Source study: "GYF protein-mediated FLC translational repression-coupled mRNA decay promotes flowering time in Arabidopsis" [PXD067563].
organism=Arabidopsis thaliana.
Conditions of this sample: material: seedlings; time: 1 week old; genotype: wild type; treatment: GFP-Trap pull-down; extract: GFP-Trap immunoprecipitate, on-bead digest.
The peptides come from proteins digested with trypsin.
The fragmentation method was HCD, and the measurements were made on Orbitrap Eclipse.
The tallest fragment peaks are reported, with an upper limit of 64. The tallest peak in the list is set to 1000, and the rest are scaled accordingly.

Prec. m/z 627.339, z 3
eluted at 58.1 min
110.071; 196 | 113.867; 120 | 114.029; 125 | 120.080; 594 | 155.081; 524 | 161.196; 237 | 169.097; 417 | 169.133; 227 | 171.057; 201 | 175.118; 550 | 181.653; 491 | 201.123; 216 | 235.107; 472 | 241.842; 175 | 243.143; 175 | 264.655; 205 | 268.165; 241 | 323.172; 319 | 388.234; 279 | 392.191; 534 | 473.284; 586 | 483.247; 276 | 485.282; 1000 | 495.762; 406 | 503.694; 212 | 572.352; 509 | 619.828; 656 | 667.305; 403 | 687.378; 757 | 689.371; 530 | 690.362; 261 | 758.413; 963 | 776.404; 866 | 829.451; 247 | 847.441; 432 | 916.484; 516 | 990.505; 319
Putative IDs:
1. GPIIFNPPQSAADVAQVR, probability 99%
PTMs: none; Monoisotopic mass: 1878.9952 Da; Explained intensity: 42%; Bonds covered: 10 of 17
Marked peaks:
758.413 → y7
687.378 → y6
619.828 → y12^2+
120.080 → imm(F)
473.284 → y4
175.118 → y1
155.081 → b2
916.484 → y9
572.352 → y5
323.172 → PPQ internal
829.451 → y8
268.165 → b3